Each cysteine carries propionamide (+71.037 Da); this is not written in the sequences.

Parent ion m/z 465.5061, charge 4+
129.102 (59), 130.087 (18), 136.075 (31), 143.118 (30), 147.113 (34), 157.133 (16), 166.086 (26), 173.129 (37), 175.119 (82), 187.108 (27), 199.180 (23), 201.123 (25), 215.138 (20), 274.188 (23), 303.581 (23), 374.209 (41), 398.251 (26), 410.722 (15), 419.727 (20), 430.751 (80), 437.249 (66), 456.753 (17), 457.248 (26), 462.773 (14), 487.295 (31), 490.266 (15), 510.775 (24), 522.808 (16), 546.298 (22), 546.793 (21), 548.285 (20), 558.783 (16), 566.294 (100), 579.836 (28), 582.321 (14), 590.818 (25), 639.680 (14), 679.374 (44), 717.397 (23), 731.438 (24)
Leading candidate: KIHTETQLSAALEYVR
Match probability: 0.90
Modifications: none | Chemical formula: C82H135N23O26 | Calculated monoisotopic mass: 1857.9949 Da | Precursor mass error: +0.2 ppm | Matched intensity: 46% | From protein: Glutamine--tRNA ligase (QARS1, Q3MHH4) | Position in protein: 80-95 | Observed mass: 1857.995 Da | Residues whose order the peaks leave open: K1-Q7, L8-A11
Fragment matches:
129.102 59 ?
130.087 18 ?
136.075 31 imm(Y)
143.118 30 ?
147.113 34 ?
157.133 16 ?
166.086 26 ?
173.129 37 internal-LS-CO
175.119 82 y1+
187.108 27 ?
199.180 23 ?
201.123 25 internal-LS
215.138 20 ?
274.188 23 y2+
303.581 23 ?
374.209 41 ?
398.251 26 ?
410.722 15 b7-H2O++
419.727 20 b7++
430.751 80 ?
437.249 66 y3+
456.753 17 ?
457.248 26 ?
462.773 14 ?
487.295 31 ?
490.266 15 ?
510.775 24 b9-H2O++
522.808 16 ?
546.298 22 b10-H2O++
546.793 21 b10-NH3++
548.285 20 y4-H2O+
558.783 16 ?
566.294 100 y4+
579.836 28 ?
582.321 14 ?
590.818 25 b11++
639.680 14 ?
679.374 44 y5+
717.397 23 ?
731.438 24 ?

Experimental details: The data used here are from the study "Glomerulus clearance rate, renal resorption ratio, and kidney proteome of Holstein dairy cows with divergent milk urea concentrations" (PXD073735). The sample analysed here came from Bos taurus. Conditions of this sample: strain: German Holstein; material: kidney cortex and medulla; medium: total mixed ration, 15% crude protein. Enzymatic digestion was performed using trypsin. The mass spectrometer was Q Exactive HF.